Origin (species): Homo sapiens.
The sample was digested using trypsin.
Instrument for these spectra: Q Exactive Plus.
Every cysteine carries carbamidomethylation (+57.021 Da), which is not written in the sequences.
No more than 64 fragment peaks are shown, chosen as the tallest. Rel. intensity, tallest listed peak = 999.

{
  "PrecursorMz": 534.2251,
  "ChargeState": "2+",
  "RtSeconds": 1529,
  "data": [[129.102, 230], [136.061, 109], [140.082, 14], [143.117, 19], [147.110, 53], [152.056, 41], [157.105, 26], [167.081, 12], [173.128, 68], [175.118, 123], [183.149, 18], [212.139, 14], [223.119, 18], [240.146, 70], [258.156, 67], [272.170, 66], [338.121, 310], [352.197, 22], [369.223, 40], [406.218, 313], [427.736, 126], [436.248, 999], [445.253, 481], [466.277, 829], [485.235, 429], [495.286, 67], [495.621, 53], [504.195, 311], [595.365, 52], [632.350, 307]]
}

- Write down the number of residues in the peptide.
  A total of 8 residues.

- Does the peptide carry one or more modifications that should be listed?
  Yes, report phosphorylation on T2 and phosphorylation on S4.

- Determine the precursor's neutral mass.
  Multiplying (m/z − 1.00728) by 2 gives a neutral mass of 1066.436 Da.

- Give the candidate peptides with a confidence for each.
  RT[Phospho]PS[Phospho]PPPR (very strong)

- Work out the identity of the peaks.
  175.12 = y(1), 272.17 = y(2), 369.22 = y(3), 466.28 = y(4), 338.12 = b(2), 352.20 = y(3)-NH3, 632.35 = y(6)-H3PO4, 240.15 = b(2)-H3PO4, 504.20 = b(4)-H3PO4, 485.24 = precursor-H3PO4 2+

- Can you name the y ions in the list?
  y1, y2, y3 and y4.

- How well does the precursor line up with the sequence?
  Referenced to the computed m/z of 534.2254, the error is -0.5 ppm.

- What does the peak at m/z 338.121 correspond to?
  That peak, m/z 338.121, is b(2): the first 2 residues (RT), charge 1+.